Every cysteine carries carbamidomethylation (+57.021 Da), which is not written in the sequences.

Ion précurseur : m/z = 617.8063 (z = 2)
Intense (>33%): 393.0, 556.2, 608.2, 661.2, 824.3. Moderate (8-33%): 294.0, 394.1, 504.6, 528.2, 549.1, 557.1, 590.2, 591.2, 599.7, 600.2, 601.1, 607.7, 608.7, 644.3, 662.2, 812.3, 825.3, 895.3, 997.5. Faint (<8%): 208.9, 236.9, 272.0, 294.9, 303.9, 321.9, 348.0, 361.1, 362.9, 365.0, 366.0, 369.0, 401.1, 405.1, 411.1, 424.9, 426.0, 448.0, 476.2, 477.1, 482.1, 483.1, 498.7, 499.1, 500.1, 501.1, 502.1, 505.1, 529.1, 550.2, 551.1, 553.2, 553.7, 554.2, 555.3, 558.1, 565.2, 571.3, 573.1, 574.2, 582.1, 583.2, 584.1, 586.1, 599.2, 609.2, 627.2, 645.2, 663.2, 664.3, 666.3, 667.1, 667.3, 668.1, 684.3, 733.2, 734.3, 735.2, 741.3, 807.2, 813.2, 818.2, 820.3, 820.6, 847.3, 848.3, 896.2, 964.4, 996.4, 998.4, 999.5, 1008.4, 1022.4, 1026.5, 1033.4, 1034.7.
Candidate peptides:
1) EPLAYANATER, probability 50%
2) EPIAYANATER, probability 50%
Measured neutral mass: 1233.598 Da
Peaks accounted for for the first candidate:
  303.9 y2
  405.1 y3
  476.2 y4
  590.2 y5
  661.2 y6
  824.3 y7
  895.3 y8
  1008.4 y9
  504.6 y9^2+
  574.2 b5
  644.3 y6-NH3
  208.9 b2-H2O
  393.0 b4-H2O
  556.2 b5-H2O
  627.2 b6-H2O
  812.3 b8-H2O
  608.7 precursor-H2O^2+
  394.1 b4-H2O 13C
  477.1 y4 13C
  557.1 b5-H2O 13C
  591.2 y5 13C
  662.2 y6 13C
  825.3 y7 13C
  896.2 y8 13C

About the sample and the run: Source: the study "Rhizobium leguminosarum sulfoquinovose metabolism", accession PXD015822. The sample originates from Rhizobium cf. leguminosarum. The study examines how Rhizobium leguminosarum metabolises sulfoquinovose by comparing whole-cell proteomes of cultures grown with and without sulfoquinovose. Five biological replicates per growth condition were analysed by label-free quantification. Sample details: material: whole cell lysate; treatment: sulfoquinovose. The peptides come from proteins digested with trypsin. Data were collected with CID fragmentation on LTQ Orbitrap Elite. Fragment tolerance: 0.5 m/z.